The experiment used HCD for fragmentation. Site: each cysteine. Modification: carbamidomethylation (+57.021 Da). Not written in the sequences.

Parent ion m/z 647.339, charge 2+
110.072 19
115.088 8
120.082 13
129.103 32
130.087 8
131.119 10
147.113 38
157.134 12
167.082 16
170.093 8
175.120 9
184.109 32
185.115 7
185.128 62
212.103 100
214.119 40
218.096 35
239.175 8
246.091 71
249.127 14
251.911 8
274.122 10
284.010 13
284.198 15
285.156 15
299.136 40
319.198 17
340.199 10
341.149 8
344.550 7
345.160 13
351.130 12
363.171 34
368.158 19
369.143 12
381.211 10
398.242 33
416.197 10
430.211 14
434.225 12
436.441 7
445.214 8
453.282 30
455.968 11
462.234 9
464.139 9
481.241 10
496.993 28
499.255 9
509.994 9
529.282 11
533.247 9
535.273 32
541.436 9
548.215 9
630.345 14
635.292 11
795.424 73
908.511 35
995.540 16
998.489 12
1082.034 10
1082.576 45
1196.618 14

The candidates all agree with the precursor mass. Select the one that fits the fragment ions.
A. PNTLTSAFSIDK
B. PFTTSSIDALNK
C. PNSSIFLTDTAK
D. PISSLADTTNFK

Chosen: C (PNSSIFLTDTAK).

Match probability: 0.99
Explained peaks: imm F at 120.08 | y1-H2O at 129.10 | y1-NH3 at 130.09 | y1 at 147.11 | a2 at 184.11 | b2 at 212.10 | b3 at 299.14 | y3 at 319.20 | b4-H2O at 368.16 | b4-NH3 at 369.14 | y4 at 434.23 | b5-H2O at 481.24 | b5 at 499.26 | y5 at 535.27 | y6-H2O at 630.35 | y7 at 795.42 | y8 at 908.51 | y9 at 995.54 | y10 at 1082.58 | y11 at 1196.62